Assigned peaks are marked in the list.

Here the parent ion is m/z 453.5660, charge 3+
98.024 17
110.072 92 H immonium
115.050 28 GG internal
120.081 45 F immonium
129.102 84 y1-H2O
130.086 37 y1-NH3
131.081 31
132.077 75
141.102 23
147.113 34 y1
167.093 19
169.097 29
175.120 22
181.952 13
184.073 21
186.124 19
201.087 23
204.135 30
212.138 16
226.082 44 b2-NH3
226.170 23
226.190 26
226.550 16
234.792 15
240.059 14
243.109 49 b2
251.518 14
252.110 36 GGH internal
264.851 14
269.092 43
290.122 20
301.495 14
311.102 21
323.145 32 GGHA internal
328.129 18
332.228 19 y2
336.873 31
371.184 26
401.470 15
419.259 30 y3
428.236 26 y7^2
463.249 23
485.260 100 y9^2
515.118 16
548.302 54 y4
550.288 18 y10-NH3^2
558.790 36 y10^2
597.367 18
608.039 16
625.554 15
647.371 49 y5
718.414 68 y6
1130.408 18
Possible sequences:
#1 NQFGGHAVESK(cam)K [0.75]

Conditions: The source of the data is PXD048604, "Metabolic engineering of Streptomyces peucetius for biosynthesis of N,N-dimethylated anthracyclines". The origin of the sample is Streptomyces peucetius subsp. caesius. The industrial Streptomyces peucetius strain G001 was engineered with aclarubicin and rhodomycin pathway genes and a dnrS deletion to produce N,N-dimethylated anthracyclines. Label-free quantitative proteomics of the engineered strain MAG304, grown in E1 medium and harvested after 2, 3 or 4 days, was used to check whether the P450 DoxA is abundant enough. Proteins were subjected to digestion with trypsin. Acquisition details: instrument Q Exactive HF, fragmentation HCD.